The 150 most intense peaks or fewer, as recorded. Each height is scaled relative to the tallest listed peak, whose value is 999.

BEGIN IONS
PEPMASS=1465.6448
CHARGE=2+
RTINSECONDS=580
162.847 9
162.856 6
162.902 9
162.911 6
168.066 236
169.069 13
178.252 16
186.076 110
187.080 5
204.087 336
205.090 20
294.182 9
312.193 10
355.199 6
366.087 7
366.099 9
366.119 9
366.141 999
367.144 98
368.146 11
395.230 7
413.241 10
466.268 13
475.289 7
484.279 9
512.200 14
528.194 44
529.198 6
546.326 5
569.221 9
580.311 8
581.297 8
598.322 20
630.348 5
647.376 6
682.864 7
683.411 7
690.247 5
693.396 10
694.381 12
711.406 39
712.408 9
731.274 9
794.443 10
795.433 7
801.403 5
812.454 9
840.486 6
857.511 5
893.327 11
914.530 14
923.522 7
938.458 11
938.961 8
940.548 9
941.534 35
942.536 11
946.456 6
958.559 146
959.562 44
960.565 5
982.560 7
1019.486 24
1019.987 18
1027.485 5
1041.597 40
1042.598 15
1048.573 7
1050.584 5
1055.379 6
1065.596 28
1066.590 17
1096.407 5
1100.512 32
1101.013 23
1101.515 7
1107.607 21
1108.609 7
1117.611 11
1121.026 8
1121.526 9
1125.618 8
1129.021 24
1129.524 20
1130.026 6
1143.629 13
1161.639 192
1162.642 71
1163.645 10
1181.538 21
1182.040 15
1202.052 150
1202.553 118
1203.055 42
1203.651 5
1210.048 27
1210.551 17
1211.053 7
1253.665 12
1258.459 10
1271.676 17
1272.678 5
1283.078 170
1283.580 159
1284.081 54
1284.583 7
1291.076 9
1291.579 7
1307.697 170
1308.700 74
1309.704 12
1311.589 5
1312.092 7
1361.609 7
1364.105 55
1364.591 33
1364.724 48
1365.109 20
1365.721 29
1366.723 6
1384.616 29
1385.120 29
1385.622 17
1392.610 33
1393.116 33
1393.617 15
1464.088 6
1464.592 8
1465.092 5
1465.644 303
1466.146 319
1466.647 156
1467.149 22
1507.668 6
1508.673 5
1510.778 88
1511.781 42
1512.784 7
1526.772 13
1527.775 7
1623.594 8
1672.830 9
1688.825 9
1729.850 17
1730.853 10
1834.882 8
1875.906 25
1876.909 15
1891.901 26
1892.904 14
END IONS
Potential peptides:
1. TPLTAN[Glycan:HexNAc5Hex5Fuc1]ITK (confidence 0.90)
Chemical formula: C118H200N16O68
Precursor mass error: +2.3 ppm
Share of listed intensity explained: 65%
Backbone bonds with an ion: 2 of 8
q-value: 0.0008
Order not fixed by the main ion series: T1-N6, T8-K9
Fragment matches: 598.322 -> b6; 711.406 -> b7; 466.268 -> b5-H2O; 694.381 -> b7-NH3; 794.443 -> b8-H2O; 683.411 -> a7; 168.066 -> HexNAc-2H2O; 186.076 -> HexNAc-H2O; 204.087 -> HexNAc; 366.141 -> HexHexNAc; 512.200 -> HexHexNAcFuc; 528.194 -> Hex2HexNAc; 958.559 -> Y0; 1161.639 -> Y1; 1307.697 -> Y1+Fuc; 1364.724 -> Y2; 1510.778 -> Y2+Fuc; 1526.772 -> Y3; 1465.644 -> prec 2+; 294.182 -> PLT-H2O internal; 312.193 -> PLT internal; 169.069 -> HexNAc-2H2O 13C; 187.080 -> HexNAc-H2O 13C; 205.090 -> HexNAc 13C; 367.144 -> HexHexNAc 13C; 368.146 -> HexHexNAc 13C2; 529.198 -> Hex2HexNAc 13C; 712.408 -> b7 13C; 959.562 -> Y0 13C; 960.565 -> Y0 13C2; 1162.642 -> Y1 13C; 1163.645 -> Y1 13C2; 1308.700 -> Y1+Fuc 13C; 1309.704 -> Y1+Fuc 13C2; 1365.721 -> Y2 13C; 1366.723 -> Y2 13C2; 1466.146 -> prec 2+ 13C; 1466.647 -> prec 2+ 13C2; 1467.149 -> prec 2+ 13C3; 1511.781 -> Y2+Fuc 13C; 1512.784 -> Y2+Fuc 13C2; 1527.775 -> Y3 13C

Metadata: The sample comes from Homo sapiens. Proteins were digested with trypsin. Spectra were acquired by HCD fragmentation; the instrument was Orbitrap Fusion Lumos.